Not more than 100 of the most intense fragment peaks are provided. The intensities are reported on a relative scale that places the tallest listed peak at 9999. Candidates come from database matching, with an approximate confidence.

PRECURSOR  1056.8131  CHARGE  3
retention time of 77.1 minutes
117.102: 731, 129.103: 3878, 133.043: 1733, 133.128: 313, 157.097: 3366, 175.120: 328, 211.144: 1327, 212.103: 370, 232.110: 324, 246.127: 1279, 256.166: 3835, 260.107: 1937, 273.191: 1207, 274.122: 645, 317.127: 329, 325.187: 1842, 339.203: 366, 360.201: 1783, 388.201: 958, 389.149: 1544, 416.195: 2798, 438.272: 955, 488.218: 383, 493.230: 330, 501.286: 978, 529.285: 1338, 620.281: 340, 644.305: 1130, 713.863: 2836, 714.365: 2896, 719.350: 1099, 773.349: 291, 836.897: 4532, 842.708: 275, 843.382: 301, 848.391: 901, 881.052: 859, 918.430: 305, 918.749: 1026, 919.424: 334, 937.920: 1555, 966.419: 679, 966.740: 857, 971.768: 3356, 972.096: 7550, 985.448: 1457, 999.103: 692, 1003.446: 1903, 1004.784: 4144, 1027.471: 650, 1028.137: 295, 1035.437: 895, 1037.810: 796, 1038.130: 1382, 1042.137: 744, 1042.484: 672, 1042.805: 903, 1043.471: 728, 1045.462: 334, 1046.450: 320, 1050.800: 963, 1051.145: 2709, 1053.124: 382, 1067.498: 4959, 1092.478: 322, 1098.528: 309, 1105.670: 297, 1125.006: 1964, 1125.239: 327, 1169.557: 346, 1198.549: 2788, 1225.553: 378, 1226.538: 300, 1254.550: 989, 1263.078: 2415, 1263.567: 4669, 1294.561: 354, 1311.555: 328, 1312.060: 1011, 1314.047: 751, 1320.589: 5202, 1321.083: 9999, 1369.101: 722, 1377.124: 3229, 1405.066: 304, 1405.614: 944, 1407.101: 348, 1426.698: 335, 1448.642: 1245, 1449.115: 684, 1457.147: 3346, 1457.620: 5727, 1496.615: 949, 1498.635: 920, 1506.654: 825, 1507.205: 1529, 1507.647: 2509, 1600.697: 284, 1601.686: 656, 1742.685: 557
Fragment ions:
175.12	y1+ +R
360.20	y3+ +QG
620.28	y5+ +ME
719.35	y6+ +V
848.39	y7+ +E
985.45	y8+ +H
493.23	y8++
1098.53	y9+ +I
1169.56	y10+ +A
1426.70	y12+ +RT
713.86	y12++
836.90	y14++ +MD
937.92	y16++ +SD
1003.45	y17++ +M
1067.50	y18++ +K
1125.01	y19++ +D
1198.55	y20++ +F
1263.08	y21++ +E
1320.59	y22++ +D
1377.12	y23++ +I
1457.15	y24++ +C(+57.02)
1506.65	y25++ +V
1004.78	y25+++
157.10	b2+ +GV
256.17	b3+ +V
416.20	b4+ +C(+57.02)
529.29	b5+ +I
644.31	b6+ +D
773.35	b7+ +E
1035.44	b9+ +FD
1294.56	b11+ +KM
1496.62	b13+ +SD
1742.69	b15+ +MD
1092.48	b19++
1225.55	b21++ +HE
1254.55	y21-NH3++
1311.56	y22-H2O++
1312.06	y22-NH3++
1448.64	y24-NH3++
129.10	a2+
388.20	a4+
501.29	a5+
1050.80	parent-H2O+++
1051.15	parent-NH3+++
232.11	internal VC(+57.02)-CO
246.13	internal C(+57.02)I-CO
260.11	internal VC(+57.02)
274.12	internal C(+57.02)I
389.15	internal C(+57.02)ID
488.22	internal VC(+57.02)ID
133.04	Imm-C(cam)
714.37	y12++ isotope
1321.08	y22++ isotope
Top hit: GVVC(+57.02)IDEFDKMSDMDRTAIHEVMEQGR
Assignment confidence: secure, 99%
Precursor error: +1.0 ppm | Backbone bonds with an ion: 20 of 26 | Protein match: DNA replication licensing factor MCM3 (MCM3, P25205) | Location: 404-430 | Observed mass: 3167.417 Da | Residues whose order the peaks leave open: G1-V2, S12-D13, M14-D15, R16-T17, M23-E24, Q25-G26

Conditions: The specimen is from Homo sapiens. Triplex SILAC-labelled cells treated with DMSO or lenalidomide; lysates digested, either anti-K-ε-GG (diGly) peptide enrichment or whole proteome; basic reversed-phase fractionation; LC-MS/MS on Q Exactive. Peptides were produced with trypsin as the protease. Acquired with HCD fragmentation.